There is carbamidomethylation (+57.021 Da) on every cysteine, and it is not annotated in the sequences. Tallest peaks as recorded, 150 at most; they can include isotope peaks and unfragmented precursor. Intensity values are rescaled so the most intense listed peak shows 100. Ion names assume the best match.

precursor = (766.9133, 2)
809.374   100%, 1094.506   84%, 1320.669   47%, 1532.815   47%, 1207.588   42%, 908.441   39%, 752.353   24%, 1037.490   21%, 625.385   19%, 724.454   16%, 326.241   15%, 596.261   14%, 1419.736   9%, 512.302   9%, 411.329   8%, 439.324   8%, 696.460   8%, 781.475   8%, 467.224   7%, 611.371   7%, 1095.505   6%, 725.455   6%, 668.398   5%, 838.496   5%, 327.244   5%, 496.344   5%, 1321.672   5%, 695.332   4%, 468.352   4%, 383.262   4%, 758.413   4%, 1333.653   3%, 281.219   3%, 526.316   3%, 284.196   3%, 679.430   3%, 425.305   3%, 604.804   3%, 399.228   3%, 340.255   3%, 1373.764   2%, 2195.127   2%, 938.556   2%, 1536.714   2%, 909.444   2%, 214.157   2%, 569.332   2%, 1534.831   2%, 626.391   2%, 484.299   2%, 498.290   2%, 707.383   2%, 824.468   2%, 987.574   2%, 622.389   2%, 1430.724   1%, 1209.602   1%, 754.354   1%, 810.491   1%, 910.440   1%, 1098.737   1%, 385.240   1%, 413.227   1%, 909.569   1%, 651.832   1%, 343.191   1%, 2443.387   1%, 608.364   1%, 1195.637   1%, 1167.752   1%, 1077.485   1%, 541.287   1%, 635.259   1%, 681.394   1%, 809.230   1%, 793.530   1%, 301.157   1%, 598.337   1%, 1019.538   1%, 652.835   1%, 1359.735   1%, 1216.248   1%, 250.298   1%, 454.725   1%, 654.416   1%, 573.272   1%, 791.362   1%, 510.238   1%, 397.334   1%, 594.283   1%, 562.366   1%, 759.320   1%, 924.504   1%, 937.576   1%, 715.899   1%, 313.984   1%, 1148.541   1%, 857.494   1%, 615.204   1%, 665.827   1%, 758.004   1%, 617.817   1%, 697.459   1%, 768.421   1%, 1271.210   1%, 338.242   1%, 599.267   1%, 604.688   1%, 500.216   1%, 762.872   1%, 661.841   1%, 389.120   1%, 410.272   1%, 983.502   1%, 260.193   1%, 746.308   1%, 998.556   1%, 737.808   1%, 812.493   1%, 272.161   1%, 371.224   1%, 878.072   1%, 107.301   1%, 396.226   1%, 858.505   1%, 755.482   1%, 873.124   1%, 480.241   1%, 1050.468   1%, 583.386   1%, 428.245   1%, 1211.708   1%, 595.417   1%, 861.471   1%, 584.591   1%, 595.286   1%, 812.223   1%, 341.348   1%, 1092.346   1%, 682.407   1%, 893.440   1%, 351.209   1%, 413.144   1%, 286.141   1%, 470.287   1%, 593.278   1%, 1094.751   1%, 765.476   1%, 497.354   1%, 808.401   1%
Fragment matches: LLG internal = 284.196; b3+ = 326.241; b3+ M+1 = 327.244; VLLG internal = 383.262; a4+ = 411.329; b4+ = 439.324; y8++ = 454.725; y3+ = 467.224; a5+ = 468.352; b5+ = 496.344; y9-H2O++ = 510.238; y4+ = 596.261; b6+ = 625.385; b6+ M+1 = 626.391; y12-H2O++ = 651.832; y5+ = 695.332; a7+ = 696.460; a7+ M+1 = 697.459; b7+ = 724.454; b7+ M+1 = 725.455; y6+ = 752.353; b8+ = 781.475; y7-H2O+ = 791.362; y7+ = 809.374; b9+ = 838.496; y8+ = 908.441; y8+ M+1 = 909.444; a10+ = 909.569; y8+ M+2 = 910.440; b10+ = 937.576; y9+ = 1037.490; y10-NH3+ = 1077.485; y10+ = 1094.506; y10+ M+1 = 1095.505; b12+ = 1195.637; y11+ = 1207.588; y12+ = 1320.669; y12+ M+1 = 1321.672; y13+ = 1419.736; precursor+ = 1532.815
Suggested sequence: IVLLGEVGGVEEYR, probability 99%
Mass error: -8.2 ppm; Cleavages seen: 12 of 13; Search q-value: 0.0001; Taxon: Periconia digitata; Neutral mass: 1531.812 Da; Termini: one end was not made by the enzyme; Order taken from the database: Y13-R14

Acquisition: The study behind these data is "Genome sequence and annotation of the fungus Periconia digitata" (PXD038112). Sampled organism(s): Periconia digitata. Sample conditions: strain: Y3 (CNCM I-4278); material: mycelium. The proteins had been digested by trypsin. MS/MS acquired on timsTOF Pro.